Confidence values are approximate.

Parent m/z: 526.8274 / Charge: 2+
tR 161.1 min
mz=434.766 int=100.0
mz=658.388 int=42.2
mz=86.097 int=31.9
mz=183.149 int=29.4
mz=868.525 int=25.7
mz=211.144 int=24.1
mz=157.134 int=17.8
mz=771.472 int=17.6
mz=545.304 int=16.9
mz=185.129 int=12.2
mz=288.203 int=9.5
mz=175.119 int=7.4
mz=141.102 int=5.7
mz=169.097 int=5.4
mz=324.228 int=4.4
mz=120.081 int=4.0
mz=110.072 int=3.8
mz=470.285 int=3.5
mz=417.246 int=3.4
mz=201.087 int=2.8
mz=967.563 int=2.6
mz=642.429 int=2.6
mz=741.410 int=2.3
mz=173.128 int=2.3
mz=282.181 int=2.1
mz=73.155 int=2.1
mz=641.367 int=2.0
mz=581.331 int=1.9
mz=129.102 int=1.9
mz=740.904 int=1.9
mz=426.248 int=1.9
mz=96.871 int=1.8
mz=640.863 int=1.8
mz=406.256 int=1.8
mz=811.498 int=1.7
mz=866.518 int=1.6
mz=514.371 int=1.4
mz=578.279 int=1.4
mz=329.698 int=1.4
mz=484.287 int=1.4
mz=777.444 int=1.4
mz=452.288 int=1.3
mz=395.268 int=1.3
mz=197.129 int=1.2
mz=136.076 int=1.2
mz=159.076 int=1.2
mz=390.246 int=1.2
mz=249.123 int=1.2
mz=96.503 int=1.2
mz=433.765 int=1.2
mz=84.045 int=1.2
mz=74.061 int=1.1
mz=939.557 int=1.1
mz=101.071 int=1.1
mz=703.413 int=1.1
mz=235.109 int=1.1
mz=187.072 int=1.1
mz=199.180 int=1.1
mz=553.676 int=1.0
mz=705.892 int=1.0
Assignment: LAPLLQELR (near certain, 99%)
Modified residues: none; Chemical formula: C48H85N13O13; Precursor mass error: +1.2 ppm; Order not fixed by the main ion series: none
Peak annotations:
immonium E-H2O	84.045
immonium L/I	86.097
immonium Q	101.071
AP-CO internal	141.102
a2	157.134
AP internal	169.097
y1	175.119
PL-CO internal	183.149
b2	185.129
PL internal	211.144
b3	282.181
y2	288.203
PLL internal	324.228
y5++	329.698
b4	395.268
y3	417.246
y7-NH3++	426.248
y7++	434.766
PLLQ internal	452.288
y8++	470.285
y4	545.304
PLLQE internal	581.331
y5-NH3	641.367
y5	658.388
y6	771.472
y7	868.525
y8	939.557

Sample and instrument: Sample details: organism: Synechococcus; treatment: cyanophage infection. The peptides result from digestion with trypsin. Instrument = Q Exactive; fragmentation = HCD.